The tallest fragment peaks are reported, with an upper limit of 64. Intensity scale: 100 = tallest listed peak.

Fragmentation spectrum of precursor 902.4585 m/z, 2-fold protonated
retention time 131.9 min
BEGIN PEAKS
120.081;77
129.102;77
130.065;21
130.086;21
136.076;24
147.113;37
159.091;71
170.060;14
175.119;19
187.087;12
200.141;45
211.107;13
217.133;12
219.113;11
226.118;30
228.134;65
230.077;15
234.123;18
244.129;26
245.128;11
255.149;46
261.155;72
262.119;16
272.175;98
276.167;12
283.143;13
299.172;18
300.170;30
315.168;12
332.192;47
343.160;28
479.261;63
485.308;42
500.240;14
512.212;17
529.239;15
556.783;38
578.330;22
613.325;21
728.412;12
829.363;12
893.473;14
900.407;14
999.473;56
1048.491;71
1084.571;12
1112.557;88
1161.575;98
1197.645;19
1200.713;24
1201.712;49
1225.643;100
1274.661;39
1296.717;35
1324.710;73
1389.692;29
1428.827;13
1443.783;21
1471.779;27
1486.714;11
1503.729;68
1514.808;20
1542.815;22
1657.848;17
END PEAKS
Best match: ATKNDLETQISNLNDK
Confidence in the match: good
Molecular formula: C74H126N22O30
Precursor error: +0.8 ppm
Explained intensity: 19%
Stretches of unproven order: A1-K3, E7-D15
Fragment assignments: 129.102 [y1-H2O], 130.086 [y1-NH3], 147.113 [y1], 244.129 [y2-H2O], 1161.575 [y10], 1274.661 [y11], 1389.692 [y12], 1486.714 [y13-NH3], 1503.729 [y13]

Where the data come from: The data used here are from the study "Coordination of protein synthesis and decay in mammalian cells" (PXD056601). The analysed material came from Mus musculus. The sample was digested using trypsin. Fragmentation was carried out by HCD, with Orbitrap Exploris 480 as the instrument.